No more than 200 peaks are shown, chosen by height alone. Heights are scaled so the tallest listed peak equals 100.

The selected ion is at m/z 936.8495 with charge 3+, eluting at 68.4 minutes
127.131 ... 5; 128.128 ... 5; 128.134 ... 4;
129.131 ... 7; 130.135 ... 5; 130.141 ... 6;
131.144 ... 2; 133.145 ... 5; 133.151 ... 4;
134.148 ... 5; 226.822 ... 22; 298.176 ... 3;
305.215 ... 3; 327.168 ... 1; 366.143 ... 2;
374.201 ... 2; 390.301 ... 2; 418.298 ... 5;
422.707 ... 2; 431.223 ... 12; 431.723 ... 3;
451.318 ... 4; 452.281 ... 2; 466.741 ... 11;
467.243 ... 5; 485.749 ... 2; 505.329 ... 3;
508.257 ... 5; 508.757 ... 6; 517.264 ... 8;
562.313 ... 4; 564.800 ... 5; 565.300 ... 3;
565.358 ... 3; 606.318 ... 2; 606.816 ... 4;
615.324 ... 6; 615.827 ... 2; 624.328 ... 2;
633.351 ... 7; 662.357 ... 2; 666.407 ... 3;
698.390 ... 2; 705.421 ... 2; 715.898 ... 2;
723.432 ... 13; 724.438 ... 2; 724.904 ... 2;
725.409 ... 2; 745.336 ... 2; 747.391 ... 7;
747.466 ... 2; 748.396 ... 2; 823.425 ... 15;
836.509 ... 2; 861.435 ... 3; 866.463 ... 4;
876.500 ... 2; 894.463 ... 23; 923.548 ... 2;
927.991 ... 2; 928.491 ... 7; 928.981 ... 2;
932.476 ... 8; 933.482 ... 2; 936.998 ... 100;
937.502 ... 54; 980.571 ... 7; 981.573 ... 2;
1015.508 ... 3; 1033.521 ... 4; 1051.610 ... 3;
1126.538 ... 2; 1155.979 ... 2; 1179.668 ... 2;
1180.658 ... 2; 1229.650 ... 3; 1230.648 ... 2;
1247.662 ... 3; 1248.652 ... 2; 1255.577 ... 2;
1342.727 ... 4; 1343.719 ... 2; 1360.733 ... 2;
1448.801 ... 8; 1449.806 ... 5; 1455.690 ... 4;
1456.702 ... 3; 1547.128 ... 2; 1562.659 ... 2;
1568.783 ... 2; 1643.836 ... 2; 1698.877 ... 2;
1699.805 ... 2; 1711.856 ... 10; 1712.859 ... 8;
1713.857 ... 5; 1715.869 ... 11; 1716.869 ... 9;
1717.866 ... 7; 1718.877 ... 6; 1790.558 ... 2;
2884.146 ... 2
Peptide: [TMTpro]-DAAANNATLTLPATGAAGSLGTNK[TMTpro]
Confidence in the match: very high
Calculated monoisotopic mass: 2807.5274 Da
Mass error: -0.3 ppm
Share of listed intensity explained: 29%
Backbone bonds with an ion: 17 of 23
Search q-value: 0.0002
Taxon: Bdellovibrio bacteriovorus
Observed mass: 2807.527 Da
Residues the ladder does not order: D1-A3, L9-T10, P12-T14, G15-A16
Annotation:
- y4, 723.43
- y13, 1448.80
- b7, 932.48
- reporter, 129.13
- b4, 633.35
- y7, 980.57
- b5, 747.39
- reporter, 130.14
- y13 isotope, 1449.81
- reporter, 128.13
- reporter, 127.13
- reporter, 133.15
- reporter, 134.15
- reporter, 130.14
- b8, 1033.52
- reporter, 133.15
- reporter, 128.13
- y1, 451.32
- b3, 562.31
- b11-H2O, 1342.73
- b10, 1247.66
- b8-H2O, 1015.51
- y2, 565.36
- tag ion, 305.22
- y3, 666.41
- y8, 1051.61
- b10-H2O, 1229.65
- b6, 861.44
- b10-H2O isotope, 1230.65
- y13-H2O 2+, 715.90
- y7 isotope, 981.57
- y13 2+ isotope, 725.41
- reporter, 131.14
- b11, 1360.73
- y6, 923.55
- y4-H2O, 705.42
- y13 2+, 724.90
- b7 isotope, 933.48
- y10, 1179.67
- b11-H2O isotope, 1343.72
- y4 isotope, 724.44
- b5 isotope, 748.40
- y5, 836.51
- PATG internal, 327.17
Likely co-fragmented peptide: [TMTpro]-LSLEEANQAMHGLR, 2+, precursor 937.00. Ions: b2 505.33, b5 876.50, y10 1126.54, y11 1255.58, y13 1455.69, b13 1698.88

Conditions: Species: Bdellovibrio bacteriovorus HD100. Experimental condition: strain: HD100 and K-12 MG1655; material: cell pellet; genotype: wild type; medium: Ca/HEPES buffer. Cleavage enzyme: trypsin. Data acquired on Orbitrap Fusion Lumos.